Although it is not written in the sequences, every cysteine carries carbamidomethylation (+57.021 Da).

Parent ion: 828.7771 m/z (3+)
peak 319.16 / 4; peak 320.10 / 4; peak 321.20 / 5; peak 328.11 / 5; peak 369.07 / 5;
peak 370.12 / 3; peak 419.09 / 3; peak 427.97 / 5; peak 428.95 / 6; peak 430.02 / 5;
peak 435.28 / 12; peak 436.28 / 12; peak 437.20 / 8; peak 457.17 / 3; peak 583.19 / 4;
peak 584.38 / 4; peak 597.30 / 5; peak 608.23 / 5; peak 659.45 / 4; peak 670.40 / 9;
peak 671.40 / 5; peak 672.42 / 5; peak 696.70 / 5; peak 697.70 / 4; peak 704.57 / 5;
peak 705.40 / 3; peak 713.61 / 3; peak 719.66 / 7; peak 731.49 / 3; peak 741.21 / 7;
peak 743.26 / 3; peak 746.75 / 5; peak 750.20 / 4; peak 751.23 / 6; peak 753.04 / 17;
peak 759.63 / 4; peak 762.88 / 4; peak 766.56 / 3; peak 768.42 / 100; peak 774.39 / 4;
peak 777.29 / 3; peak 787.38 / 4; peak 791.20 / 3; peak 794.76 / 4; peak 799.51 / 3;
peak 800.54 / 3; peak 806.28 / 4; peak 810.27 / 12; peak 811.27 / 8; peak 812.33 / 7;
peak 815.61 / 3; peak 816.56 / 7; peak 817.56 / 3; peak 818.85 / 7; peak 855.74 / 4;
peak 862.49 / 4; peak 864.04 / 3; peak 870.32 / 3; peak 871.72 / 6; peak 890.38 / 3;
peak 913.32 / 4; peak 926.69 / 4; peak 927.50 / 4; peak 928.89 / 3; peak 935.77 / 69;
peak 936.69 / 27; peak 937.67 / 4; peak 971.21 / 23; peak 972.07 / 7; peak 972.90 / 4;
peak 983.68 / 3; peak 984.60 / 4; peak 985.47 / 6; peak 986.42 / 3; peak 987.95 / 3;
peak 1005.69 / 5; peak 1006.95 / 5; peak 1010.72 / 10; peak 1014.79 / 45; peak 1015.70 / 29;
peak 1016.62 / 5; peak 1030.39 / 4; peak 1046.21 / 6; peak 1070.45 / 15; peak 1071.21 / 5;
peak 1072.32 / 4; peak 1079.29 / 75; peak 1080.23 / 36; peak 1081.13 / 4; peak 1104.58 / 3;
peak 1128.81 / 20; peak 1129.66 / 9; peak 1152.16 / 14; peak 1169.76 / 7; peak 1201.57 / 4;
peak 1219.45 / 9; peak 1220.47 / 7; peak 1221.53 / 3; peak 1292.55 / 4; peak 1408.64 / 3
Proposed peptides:
1. DLVESAPAALKEGVSKDDAEALKK, probability 0.90
Elemental formula: C107H182N28O39 | Theoretical neutral mass: 2483.3119 Da | Precursor mass error: -1.0 ppm | Cleavages seen: 8 of 23 | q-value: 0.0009 | Measured neutral mass: 2483.309 Da
Interpreted peaks: {"y6": 659.45, "y7 +D": 774.39, "y10 +SKD": 1104.58, "y18++": 935.77, "y19++ +A": 971.21, "y20++ +S": 1014.79, "y21++ +E": 1079.29, "y22++ +V": 1128.81, "y22+++": 753.04, "b3 +DLV": 328.11, "b4 +E": 457.17, "b6-H2O": 597.30, "y21-H2O++ or y21-NH3++": 1070.45}

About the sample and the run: Protease used: trypsin. The spectra come from LTQ Orbitrap Elite, and fragmentation was by CID. Expect fragment mass errors of up to 0.5 m/z.